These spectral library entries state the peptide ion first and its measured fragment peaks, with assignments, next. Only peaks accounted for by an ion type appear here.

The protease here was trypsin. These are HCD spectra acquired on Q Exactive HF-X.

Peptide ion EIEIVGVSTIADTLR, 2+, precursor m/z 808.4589
(102.056, 7) (a1)
(175.122, 11) (y1)
(213.163, 5) (int. IV)
(215.142, 26) (a2)
(225.126, 15) (b2-H2O)
(243.137, 30) (b2)
(342.205, 6) (int. EIV)
(354.171, 20) (b3-H2O)
(372.181, 60) (b3)
(389.255, 10) (y3)
(457.274, 5) (a4)
(467.258, 11) (b4-H2O)
(485.267, 23) (b4)
(504.286, 5) (y4)
(566.329, 4) (y11++)
(575.323, 11) (y5)
(584.340, 8) (b5)
(641.360, 6) (b6)
(688.409, 7) (y6)
(789.455, 12) (y7)
(876.490, 48) (y8)
(975.561, 15) (y9)
(1032.581, 100) (y10)
(1131.651, 47) (y11)
(1244.746, 10) (y12)
(1373.768, 5) (y13)
Match probability: 0.99

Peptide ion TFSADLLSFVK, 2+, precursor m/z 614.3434
(120.083, 17) (imm(F))
(129.104, 3) (y1-H2O)
(130.088, 2) (y1-NH3)
(131.083, 2) (int. SA-CO)
(147.115, 6) (y1)
(159.079, 2) (int. SA)
(207.116, 2) (int. FS-CO)
(221.132, 100) (a2)
(231.117, 3) (b2-H2O)
(235.111, 3) (int. FS)
(246.185, 3) (y2)
(249.127, 21) (b2)
(274.107, 4) (int. SAD)
(318.149, 4) (b3-H2O)
(336.161, 3) (b3)
(387.192, 3) (int. SADL)
(393.256, 4) (y3)
(480.288, 10) (y4)
(593.375, 7) (y5)
(605.339, 2) (prec-H2O++)
(706.464, 6) (y6)
(821.489, 9) (y7)
(892.526, 9) (y8)
(961.548, 3) (y9-H2O)
(979.559, 46) (y9)
(1126.625, 2) (y10)
Match probability: 0.99

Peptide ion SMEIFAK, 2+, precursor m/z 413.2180
(102.057, 3) (imm(E))
(104.055, 13) (imm(M))
(120.083, 28) (imm(F))
(129.104, 21) (y1-H2O)
(130.088, 16) (y1-NH3)
(147.115, 29) (y1)
(191.087, 100) (a2)
(191.120, 3) (int. FA-CO)
(200.143, 6) (y2-H2O)
(201.127, 2) (y2-NH3)
(215.142, 11) (int. EI-CO)
(218.153, 35) (y2)
(219.083, 23) (b2)
(219.116, 2) (int. FA)
(233.099, 4) (int. ME-CO)
(233.169, 3) (int. IF-CO)
(243.137, 15) (int. EI)
(261.094, 7) (int. ME)
(261.162, 3) (int. IF)
(320.133, 2) (a3)
(332.202, 2) (int. IFA)
(348.124, 6) (b3)
(365.223, 41) (y3)
(369.700, 3) (y6++)
(372.197, 10) (int. EIF-H2O)
(374.182, 2) (int. MEI)
(390.208, 12) (int. EIF)
(461.249, 4) (int. EIFA)
(478.312, 23) (y4)
(589.343, 18) (y5-H2O)
(607.353, 74) (y5)
(738.396, 10) (y6)
Match probability: 0.99

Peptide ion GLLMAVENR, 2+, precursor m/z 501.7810
(102.057, 5) (imm(E))
(104.055, 9) (imm(M))
(143.120, 50) (a2)
(171.115, 40) (b2)
(175.121, 16) (y1)
(284.201, 44) (b3)
(289.165, 23) (y2)
(418.210, 16) (y3)
(517.279, 38) (y4)
(588.318, 100) (y5)
(719.360, 87) (y6)
(832.446, 26) (y7)
Match probability: 0.99

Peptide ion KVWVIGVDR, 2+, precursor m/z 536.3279
(101.109, 5) (a1)
(159.094, 4) (imm(W))
(175.121, 15) (y1)
(210.163, 5) (b2-H2O)
(211.147, 4) (b2-NH3)
(228.174, 9) (b2)
(446.242, 19) (y4)
(513.328, 4) (b4)
(559.327, 31) (y5)
(658.397, 26) (y6)
(844.480, 100) (y7)
(943.549, 26) (y8)
Match probability: 0.99